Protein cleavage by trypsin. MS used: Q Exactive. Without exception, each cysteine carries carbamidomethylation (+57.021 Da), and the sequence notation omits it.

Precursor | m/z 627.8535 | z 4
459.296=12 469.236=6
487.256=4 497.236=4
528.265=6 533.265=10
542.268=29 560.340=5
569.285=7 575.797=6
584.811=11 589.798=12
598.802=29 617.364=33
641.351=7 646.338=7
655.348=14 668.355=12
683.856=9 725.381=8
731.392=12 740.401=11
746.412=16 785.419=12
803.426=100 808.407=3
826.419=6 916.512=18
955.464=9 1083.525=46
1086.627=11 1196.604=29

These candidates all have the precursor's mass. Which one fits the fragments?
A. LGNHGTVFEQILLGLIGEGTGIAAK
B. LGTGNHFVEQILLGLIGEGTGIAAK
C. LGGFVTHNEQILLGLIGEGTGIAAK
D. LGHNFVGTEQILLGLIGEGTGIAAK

Choice D, LGHNFVGTEQILLGLIGEGTGIAAK. Matching b and y ions: 15 for A, 15 for B, 15 for C and 18 for D.

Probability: 99%
Assigned peaks:
803.426 → y9
1083.525 → b10
617.364 → y7
1196.604 → b11
542.268 → b10++
598.802 → b11++
916.512 → y10
746.412 → y8
655.348 → b12++
785.419 → y9-H2O
459.296 → y5
589.798 → b11-H2O++
731.392 → b14-H2O++
668.355 → b6
1086.627 → y12
740.401 → b14++
533.265 → b10-H2O++
955.464 → b9
725.381 → b7
569.285 → b5
646.338 → b12-H2O++
826.419 → b8
469.236 → b9-H2O++
560.340 → y6
808.407 → b8-H2O